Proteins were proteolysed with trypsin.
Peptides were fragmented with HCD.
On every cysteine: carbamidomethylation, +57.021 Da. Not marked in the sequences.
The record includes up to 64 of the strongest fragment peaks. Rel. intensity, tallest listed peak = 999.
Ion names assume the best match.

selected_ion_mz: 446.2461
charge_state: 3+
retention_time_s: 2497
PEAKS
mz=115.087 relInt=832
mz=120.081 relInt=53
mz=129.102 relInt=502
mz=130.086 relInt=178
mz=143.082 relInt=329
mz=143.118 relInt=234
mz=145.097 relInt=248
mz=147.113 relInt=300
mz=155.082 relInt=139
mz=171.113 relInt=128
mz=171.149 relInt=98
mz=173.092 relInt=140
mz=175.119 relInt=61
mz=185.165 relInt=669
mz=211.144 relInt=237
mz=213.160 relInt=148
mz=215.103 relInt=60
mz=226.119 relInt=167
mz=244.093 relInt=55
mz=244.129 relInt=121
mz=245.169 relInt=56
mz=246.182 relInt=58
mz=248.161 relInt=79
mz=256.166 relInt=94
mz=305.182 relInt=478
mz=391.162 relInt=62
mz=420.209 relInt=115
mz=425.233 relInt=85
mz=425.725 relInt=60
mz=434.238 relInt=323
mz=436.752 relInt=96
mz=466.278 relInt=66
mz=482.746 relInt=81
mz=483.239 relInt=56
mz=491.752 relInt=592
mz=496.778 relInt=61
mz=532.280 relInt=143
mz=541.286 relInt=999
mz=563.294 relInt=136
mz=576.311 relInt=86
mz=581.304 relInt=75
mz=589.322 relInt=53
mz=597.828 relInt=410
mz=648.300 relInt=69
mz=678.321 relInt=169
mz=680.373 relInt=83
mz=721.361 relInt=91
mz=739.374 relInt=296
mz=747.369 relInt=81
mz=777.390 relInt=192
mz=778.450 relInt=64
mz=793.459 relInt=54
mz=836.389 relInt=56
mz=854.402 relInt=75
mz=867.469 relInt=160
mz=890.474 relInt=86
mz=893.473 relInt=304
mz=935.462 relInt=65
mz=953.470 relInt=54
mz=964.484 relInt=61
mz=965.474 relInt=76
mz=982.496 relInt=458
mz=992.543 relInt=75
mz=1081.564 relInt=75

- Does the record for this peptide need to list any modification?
  Yes, as follows: carbamylation on the N-terminus.

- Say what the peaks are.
  147.113 y1
248.161 y2
305.182 y3
420.209 y4
576.311 y5
739.374 y6
867.469 y7
434.238 y7^2
982.496 y8
491.752 y8^2
1081.564 y9
541.286 y9^2
597.828 y10^2
143.082 b1
256.166 b2
129.102 y1-H2O
130.086 y1-NH3
721.361 y6-H2O
425.233 y7-H2O^2
425.725 y7-NH3^2
964.484 y8-H2O
965.474 y8-NH3
482.746 y8-H2O^2
483.239 y8-NH3^2
532.280 y9-H2O^2
115.087 a1
185.165 int(IV-CO)
213.160 int(IV)
215.103 int(VD)
244.129 int(DK)
563.294 int(DKYR)

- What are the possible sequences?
  (+43.01)-VIVDKYRDGTK (very strong)

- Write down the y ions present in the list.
  y1, y2, y3, y4, y5, y6, y7, y8, y9 and y10.

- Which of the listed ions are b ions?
  b1 and b2.

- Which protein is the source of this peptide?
  2',3'-cyclic-nucleotide 3'-phosphodiesterase (CNP, P09543), residues 69 to 79.

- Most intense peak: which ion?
  The ion y9^2 gives the peak at m/z 541.286; it corresponds to the last 9 residues (VDKYRDGTK), charge 2+.